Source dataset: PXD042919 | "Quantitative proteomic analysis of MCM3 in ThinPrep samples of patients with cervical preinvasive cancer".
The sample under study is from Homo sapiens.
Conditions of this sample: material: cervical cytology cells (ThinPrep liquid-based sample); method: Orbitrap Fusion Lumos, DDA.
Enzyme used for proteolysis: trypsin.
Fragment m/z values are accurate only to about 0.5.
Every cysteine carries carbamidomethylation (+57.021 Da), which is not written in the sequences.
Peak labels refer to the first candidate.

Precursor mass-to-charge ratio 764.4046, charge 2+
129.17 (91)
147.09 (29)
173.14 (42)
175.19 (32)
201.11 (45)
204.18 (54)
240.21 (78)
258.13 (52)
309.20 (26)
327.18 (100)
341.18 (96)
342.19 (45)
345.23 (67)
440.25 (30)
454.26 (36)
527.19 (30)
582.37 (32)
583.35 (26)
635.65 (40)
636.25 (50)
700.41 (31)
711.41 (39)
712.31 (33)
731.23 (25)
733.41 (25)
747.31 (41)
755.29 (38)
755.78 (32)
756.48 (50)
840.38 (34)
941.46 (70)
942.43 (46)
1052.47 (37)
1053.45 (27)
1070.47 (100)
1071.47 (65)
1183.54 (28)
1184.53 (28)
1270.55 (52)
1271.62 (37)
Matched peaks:
147.09  y1 +K
204.18  y2 +G
341.18  y3 +H
454.26  y4 +I
582.37  y5 +K
711.41  y6 +E
840.38  y7 +E
941.46  y8 +T
1070.47  y9 +Q(deam)
1183.54  y10 +I
1270.55  y11 +S
258.13  b3 +GSI
345.23  b4 +S
129.17  y1-H2O
240.21  b3-H2O
327.18  b4-H2O
440.25  b5-H2O
755.29  prec-H2O++
942.43  y8 isotope
1071.47  y9 isotope
1271.62  y11 isotope
Suggested sequence: GSISIQ(deam)TEEKIHGK (confidence 90%)
Monoisotopic mass: 1526.7940 Da; Backbone bonds with an ion: 11 of 13; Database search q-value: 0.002; Protein match: Semenogelin-2 (SEMG2, Q02383); Order not shown by the fragments: G1-I3